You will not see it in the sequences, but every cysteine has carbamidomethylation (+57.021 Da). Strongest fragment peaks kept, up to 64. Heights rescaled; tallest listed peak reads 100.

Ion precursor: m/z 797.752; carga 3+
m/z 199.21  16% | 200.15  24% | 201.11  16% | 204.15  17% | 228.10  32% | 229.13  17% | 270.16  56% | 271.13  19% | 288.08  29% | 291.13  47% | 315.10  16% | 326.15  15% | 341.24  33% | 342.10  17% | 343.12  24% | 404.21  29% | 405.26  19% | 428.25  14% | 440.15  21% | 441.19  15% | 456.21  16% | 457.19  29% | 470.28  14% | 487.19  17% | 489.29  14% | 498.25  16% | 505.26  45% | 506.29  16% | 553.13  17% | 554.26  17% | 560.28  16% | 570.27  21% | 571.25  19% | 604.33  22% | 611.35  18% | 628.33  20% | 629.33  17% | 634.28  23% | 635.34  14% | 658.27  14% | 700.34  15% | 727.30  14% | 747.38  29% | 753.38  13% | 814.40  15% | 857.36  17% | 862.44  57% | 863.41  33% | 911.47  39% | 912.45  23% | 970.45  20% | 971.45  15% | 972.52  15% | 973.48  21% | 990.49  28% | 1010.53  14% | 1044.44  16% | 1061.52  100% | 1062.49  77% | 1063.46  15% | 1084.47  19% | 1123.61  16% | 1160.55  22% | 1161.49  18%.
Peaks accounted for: y2 at 204.15 | b3-H2O at 270.16 | b3 at 288.08 | y3 at 291.13 | y4 at 404.21 | b5-NH3 at 498.25 | y5 at 505.26 | y5 isotope at 506.29 | b6-NH3 at 611.35 | b6 at 628.33 | y6 at 634.28 | y7 at 747.38 | b8 at 857.36 | y8 at 862.44 | y8 isotope at 863.41 | b9 at 970.45 | b9 isotope at 971.45 | y9-NH3 at 973.48 | y9 at 990.49 | y10-NH3 at 1044.44 | y10 at 1061.52 | y10 isotope at 1062.49 | b10 at 1084.47 | y11 at 1160.55 | y11 isotope at 1161.49
Candidate sequences:
  SSLINIDNINFVAQDLETLSGK (high)
Mods: none; Formula: C104H171N27O37; Calculated mass: 2390.2329 Da; Protein match: Magnesium protoporphyrin IX methyltransferase (Tery_4469, Q10WB8); Organism: Trichodesmium erythraeum; Measured neutral mass: 2390.234 Da

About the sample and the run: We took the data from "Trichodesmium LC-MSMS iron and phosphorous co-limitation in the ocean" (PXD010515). The sample was taken from Trichodesmium erythraeum IMS101. Sample conditions: strain: IMS101. The peptides result from digestion with trypsin. The mass spectrometer was Orbitrap Fusion. Fragments were measured at unit resolution, so match them within 0.5 m/z.